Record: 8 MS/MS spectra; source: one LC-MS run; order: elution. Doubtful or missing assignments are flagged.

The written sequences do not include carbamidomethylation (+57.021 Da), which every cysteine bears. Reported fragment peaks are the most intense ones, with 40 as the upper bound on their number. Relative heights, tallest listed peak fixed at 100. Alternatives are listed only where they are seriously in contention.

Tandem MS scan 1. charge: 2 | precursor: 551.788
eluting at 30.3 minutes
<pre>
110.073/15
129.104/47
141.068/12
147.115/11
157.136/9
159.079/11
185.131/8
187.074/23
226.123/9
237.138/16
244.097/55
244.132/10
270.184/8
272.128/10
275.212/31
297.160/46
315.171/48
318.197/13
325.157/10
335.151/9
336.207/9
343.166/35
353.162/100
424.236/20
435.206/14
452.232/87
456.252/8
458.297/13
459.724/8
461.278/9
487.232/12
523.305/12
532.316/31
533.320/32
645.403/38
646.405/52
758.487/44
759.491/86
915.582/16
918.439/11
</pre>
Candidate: unassigned

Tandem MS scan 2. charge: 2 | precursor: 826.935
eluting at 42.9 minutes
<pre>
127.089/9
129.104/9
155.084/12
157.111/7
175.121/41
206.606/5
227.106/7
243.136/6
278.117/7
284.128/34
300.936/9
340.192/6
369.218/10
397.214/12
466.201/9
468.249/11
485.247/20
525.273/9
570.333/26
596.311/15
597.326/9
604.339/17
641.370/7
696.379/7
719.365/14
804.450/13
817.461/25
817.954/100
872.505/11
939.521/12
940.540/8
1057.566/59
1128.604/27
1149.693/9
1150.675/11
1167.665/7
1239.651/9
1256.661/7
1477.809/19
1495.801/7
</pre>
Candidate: GPELQAPIQN[Deamidated]SEQLK
P(correct): 98%
Monoisotopic mass: 1651.8417 Da
Assigned peaks: 1057.566 [y9+], 284.128 [b3+], 1128.604 [y10+], 604.339 [y5+], 596.311 [b6+], 719.365 [y6+], 155.084 [b2+], 397.214 [b4+], 468.249 [int. PELQ], 369.218 [a4+], 129.104 [y1-H2O+], 525.273 [b5+], 127.089 [a2+], 1256.661 [y11+], 340.192 [int. PEL]

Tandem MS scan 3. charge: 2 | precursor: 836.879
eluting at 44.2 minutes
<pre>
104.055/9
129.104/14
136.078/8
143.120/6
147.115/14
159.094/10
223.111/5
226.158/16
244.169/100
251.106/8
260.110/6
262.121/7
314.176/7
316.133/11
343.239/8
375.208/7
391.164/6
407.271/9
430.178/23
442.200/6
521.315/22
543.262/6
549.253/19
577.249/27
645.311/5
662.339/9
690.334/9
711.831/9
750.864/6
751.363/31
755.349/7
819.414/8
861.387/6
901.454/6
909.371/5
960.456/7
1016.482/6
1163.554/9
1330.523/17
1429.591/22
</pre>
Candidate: YSMQFDHYEEVPK
P(correct): 99%
Monoisotopic mass: 1671.7239 Da
Specificity: one end was not made by the enzyme
Assigned peaks: 244.169 [y2+], 430.178 [int. HYE], 1429.591 [b11+], 1330.523 [b10+], 226.158 [y2-H2O+], 147.115 [y1+], 129.104 [y1-H2O+], 711.831 [y11++], 1163.554 [y9+], 104.055 [Imm-M], 136.078 [Imm-Y], 251.106 [b2+], 343.239 [y3+], 755.349 [y12++], 1016.482 [y8+], 901.454 [y7+], 391.164 [int. QFD], 260.110 [int. MQ], 223.111 [a2+], 909.371 [b7+]

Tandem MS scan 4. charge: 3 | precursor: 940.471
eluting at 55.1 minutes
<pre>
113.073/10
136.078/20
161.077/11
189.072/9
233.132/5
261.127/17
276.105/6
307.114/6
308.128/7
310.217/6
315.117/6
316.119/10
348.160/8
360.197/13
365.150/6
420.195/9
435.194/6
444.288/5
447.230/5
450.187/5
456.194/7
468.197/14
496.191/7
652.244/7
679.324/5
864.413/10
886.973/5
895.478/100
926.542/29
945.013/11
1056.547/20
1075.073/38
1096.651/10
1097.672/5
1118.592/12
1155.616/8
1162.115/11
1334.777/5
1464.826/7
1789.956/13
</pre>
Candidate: GMSGYSSPYVPGWDTHGLPIEQQLAK isolated at M+1
P(correct): 90%
Monoisotopic mass: 2817.3432 Da
Assigned peaks: 895.478 [y16++], 1075.073 [y19++], 926.542 [y8+], 136.078 [Imm-Y], 261.127 [int. PY], 468.197 [a5+], 360.197 [int. PYV], 1789.956 [y16+], 1118.592 [y20++], 945.013 [y17++], 1162.115 [y21++], 161.077 [a2+], 1096.651 [y10+], 189.072 [b2+], 348.160 [int. SPY], 456.194 [int. PGWD], 308.128 [int. SGY], 496.191 [b5+], 652.244 [b7-H2O+], 315.117 [b4-H2O+], 435.194 [int. YSSP], 276.105 [b3+], 447.230 [int. SPYV], 233.132 [int. PY-CO], 886.973 [y16-NH3++]

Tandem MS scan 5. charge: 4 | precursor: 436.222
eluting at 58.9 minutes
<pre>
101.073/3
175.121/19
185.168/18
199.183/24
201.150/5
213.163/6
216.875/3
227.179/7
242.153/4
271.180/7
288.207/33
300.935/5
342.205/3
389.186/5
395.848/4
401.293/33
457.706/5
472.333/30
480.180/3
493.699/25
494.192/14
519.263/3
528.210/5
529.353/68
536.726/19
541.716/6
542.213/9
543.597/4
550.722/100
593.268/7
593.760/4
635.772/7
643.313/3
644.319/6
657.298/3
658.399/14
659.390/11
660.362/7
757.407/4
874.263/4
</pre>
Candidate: LLDYAEAGDNIGALLR with a calcium ion in place of two protons (+37.947 Da) (unlocalised)
P(correct): 90%
Assigned peaks: 529.353 [y5+], 288.207 [y2+], 401.293 [y3+], 472.333 [y4+], 199.183 [a2+], 175.121 [y1+], 227.179 [b2+], 271.180 [y2-NH3+], 201.150 [y3++], 242.153 [int. IGA], 342.205 [b3+], 519.263 [y10++]

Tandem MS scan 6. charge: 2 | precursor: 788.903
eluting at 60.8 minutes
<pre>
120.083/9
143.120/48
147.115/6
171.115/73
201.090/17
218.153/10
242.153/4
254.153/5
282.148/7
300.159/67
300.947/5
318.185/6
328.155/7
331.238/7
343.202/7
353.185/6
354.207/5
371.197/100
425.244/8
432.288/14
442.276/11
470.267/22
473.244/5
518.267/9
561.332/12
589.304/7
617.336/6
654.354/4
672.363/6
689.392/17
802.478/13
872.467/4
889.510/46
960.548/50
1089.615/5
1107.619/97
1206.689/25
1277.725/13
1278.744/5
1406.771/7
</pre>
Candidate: FANPMIEALWNNR isolated at M+1
P(correct): 50%
Other candidates: SEKDGSTPVRMVDR (15%)
The evidence is split between these peptides.
Assigned peaks for the first candidate: 120.083 [Imm-F]

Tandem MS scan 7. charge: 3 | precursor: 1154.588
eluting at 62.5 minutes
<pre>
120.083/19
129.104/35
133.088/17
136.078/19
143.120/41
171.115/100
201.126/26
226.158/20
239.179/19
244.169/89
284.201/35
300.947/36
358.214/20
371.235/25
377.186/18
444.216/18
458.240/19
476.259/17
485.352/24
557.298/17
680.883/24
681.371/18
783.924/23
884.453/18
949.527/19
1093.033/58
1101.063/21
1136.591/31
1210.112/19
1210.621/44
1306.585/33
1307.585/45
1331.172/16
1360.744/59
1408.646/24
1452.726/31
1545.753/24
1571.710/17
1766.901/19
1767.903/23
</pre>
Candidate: VALSGEGADELFAGYTIYNEPNSLAMFDKIPK isolated at M+1
P(correct): 90%
Monoisotopic mass: 3459.6908 Da
Assigned peaks: 171.115 [b2+], 244.169 [y2+], 1360.744 [y12+], 1210.621 [y21++ isotope], 143.120 [a2+], 284.201 [b3+], 129.104 [y1-H2O+], 1136.591 [y20++], 1452.726 [y26++], 201.126 [int. LS], 371.235 [b4+], 1545.753 [y28++], 485.352 [y4+], 680.883 [y12++], 1767.903 [y15+ isotope], 1101.063 [y19++], 226.158 [y2-H2O+], 949.527 [y8+], 1766.901 [y15+], 120.083 [Imm-F], 136.078 [Imm-Y], 1210.112 [y21++], 557.298 [b6+], 1331.172 [y23++]

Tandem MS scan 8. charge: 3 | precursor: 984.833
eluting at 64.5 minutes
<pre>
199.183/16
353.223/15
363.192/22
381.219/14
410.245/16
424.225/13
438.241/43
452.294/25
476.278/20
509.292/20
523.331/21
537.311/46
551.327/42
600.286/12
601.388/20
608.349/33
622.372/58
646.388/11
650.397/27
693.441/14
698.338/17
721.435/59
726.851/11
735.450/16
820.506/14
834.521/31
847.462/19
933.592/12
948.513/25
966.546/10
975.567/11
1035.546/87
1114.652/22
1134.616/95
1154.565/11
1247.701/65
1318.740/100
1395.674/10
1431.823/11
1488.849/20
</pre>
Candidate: IIPIEDNFWEIGAGPSGPNTEIFYDR isolated at M+2
P(correct): 60%
Assigned peaks: 698.338 [y12++], 199.183 [a2+], 600.286 [y4+], 1154.565 [y9+], 726.851 [y13++], 1395.674 [y12+]

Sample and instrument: Sample conditions: material: bacterial cells; medium: meat simulation medium; time: exponential growth phase. Enzymatic digestion was performed using trypsin. Spectra were recorded on Q Exactive HF-X using HCD fragmentation.